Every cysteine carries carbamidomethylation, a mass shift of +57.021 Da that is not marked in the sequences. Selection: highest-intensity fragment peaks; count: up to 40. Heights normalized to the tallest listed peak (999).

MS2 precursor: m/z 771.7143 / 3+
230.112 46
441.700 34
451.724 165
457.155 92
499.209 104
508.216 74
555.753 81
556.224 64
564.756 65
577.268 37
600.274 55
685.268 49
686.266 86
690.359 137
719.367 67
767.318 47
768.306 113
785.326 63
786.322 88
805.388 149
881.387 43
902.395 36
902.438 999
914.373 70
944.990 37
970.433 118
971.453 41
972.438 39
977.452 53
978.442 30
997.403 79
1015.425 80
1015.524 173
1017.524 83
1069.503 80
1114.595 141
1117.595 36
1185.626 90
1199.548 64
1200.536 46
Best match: SQPEEDVETLAVIPDLCLER
Confidence: 0.99
Modified residues: only the fixed ones | Formula: C98H161N25O37S | Calculated monoisotopic mass: 2312.1206 Da | Share of listed intensity explained: 63% | Source protein: AMP-dependent synthetase/ligase domain-containing protein (EDS130_LOCUS32847, A0A815GU05) | Position in protein: 131-150 | Stretches of unproven order: S1-D6, C17-R20
Interpreted peaks: y7^2 = 451.724, y4 = 577.268, b6 = 686.266, y5 = 690.359, b7-18 = 767.318, b7-17 = 768.306, b7 = 785.326, y6 = 805.388, y7 = 902.438, b8 = 914.373, b9-18 = 997.403, b9 = 1015.425, y8 = 1015.524, y9 = 1114.595, y10 = 1185.626, b11 = 1199.548

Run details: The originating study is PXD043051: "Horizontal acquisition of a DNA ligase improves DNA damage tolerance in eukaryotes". The biological material was derived from Adineta vaga. Sample details: material: whole animal soluble protein extract. The protease here was trypsin. Acquisition instrument: timsTOF Pro.